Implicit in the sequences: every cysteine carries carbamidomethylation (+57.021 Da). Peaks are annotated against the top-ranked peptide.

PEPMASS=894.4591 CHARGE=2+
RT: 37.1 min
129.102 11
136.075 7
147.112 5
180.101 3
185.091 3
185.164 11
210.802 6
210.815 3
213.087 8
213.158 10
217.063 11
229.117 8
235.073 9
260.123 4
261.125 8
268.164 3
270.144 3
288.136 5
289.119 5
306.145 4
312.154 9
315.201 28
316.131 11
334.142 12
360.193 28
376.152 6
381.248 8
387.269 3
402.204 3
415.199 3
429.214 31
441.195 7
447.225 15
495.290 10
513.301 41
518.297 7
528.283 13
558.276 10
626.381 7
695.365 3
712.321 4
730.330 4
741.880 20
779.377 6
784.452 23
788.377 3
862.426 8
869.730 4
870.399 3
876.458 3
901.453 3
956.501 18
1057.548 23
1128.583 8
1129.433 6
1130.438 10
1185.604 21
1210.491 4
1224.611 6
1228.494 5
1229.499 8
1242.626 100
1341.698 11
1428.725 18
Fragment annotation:
- y1 +K, 147.112
- y3 +PA, 315.201
- y5 +PT, 513.301
- y6 +L, 626.381
- y8 +GT, 784.452
- y10 +GD, 956.501
- y11 +T, 1057.548
- y12 +A, 1128.583
- y13 +G, 1185.604
- y14 +G, 1242.626
- y15 +V, 1341.698
- y16 +S, 1428.725
- y17++ +M[+15.9949], 788.377
- b2 +VI, 213.158
- b3 +M[+15.9949], 360.193
- b4 +S, 447.225
- y1-H2O, 129.102
- y5-H2O, 495.290
- y14-H2O, 1224.611
- y17-H2O++, 779.377
- b4-H2O, 429.214
- b5-H2O, 528.283
- a2, 185.164
- int(M[+15.9949]S-H2O), 217.063
- int(M[+15.9949]S), 235.073
- int(IM[+15.9949]), 261.125
- int(TPA), 270.144
- int(M[+15.9949]SV-H2O), 316.131
- int(M[+15.9949]SV), 334.142
Top hit: VIM[+15.9949]SVGGATGDGTLPTPAK
Confidence: high, 90%
Error: -5.5 ppm
Intensity explained: 71%
Cleavages seen: 13 of 18
From protein: chitinase (LOC116307000, A0A6P8J0J2)
Residues the ladder does not order: V1-I2, G10-D11, G12-T13, P15-T16, P17-A18

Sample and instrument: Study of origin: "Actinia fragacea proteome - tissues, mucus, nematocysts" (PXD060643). Taxon: Actinia fragacea. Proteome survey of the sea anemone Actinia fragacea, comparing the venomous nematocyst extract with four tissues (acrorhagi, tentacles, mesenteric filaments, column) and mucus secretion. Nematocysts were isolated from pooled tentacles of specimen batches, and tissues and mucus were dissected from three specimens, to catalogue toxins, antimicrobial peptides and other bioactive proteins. The sample was digested using trypsin. Acquisition instrument: Q Exactive HF.